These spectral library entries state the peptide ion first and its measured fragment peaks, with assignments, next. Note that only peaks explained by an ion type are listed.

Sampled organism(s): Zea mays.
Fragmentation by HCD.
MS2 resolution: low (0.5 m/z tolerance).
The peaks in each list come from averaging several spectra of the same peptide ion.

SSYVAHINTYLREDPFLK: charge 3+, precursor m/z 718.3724
BEGIN PEAKS
130.12,19 y1-NH3
135.97,100 Imm-Y
147.15,33 y1
175.08,12 b2
260.20,22 y2
320.22,45 b3-H2O
338.15,28 b3
409.27,10 a4
437.36,11 b4
504.44,84 y4
505.44,24 y4 isotope
549.60,9 y13^3
606.18,11 y15^3
645.40,14 b6
660.64,14 y16^3
689.64,9 y17^3 or y11-H2O^2
698.59,15 y11^2
712.54,9 precursor-H2O^3
755.03,24 y12^2
758.43,13 b7
823.70,43 y13^2
825.67,89 b14^2
859.27,49 y14^2
874.16,23 b15^2
904.58,10 y7
908.67,20 y15^2
947.68,29 b16^2
990.39,11 y16^2
1004.28,10 b17^2
1395.82,10 y11
1508.98,8 y12
END PEAKS
Reliability: 99%